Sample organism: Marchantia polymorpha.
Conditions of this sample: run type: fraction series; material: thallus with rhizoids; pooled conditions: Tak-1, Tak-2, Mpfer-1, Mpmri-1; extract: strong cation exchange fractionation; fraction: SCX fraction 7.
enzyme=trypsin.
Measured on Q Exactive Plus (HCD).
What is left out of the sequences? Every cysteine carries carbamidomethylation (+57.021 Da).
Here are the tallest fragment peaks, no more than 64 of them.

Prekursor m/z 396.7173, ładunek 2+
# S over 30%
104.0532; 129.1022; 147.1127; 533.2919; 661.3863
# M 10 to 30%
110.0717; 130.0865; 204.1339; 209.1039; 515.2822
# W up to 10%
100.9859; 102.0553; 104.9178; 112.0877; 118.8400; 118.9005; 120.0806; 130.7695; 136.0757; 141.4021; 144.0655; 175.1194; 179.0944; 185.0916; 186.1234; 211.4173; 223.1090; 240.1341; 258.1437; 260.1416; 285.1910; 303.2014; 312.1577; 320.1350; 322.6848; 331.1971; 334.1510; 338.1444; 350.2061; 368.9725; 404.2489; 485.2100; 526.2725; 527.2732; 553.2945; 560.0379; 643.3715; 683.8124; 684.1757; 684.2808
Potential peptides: {"MKETVGK": "firm, 99%"}
Error: -1.4 ppm | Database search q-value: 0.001 | Protein match: Uncharacterized protein (AXG93_4225s1080, A0A176WTF6) | Residues: 147-153 | Organism: Marchantia polymorpha | Stretches of unproven order: none
Peak labels: 102.0553 is imm. E | 104.0532 is imm. M | 129.1022 is y1-H2O | 130.0865 is y1-NH3 | 147.1127 is y1 | 186.1234 is y2-H2O | 204.1339 is y2 | 258.1437 is y5-H2O++ | 260.1416 is b2 | 285.1910 is y3-H2O | 303.2014 is y3 | 322.6848 is y6-NH3++ | 331.1971 is y6++ | 404.2489 is y4 | 515.2822 is y5-H2O | 533.2919 is y5 | 643.3715 is y6-H2O | 661.3863 is y6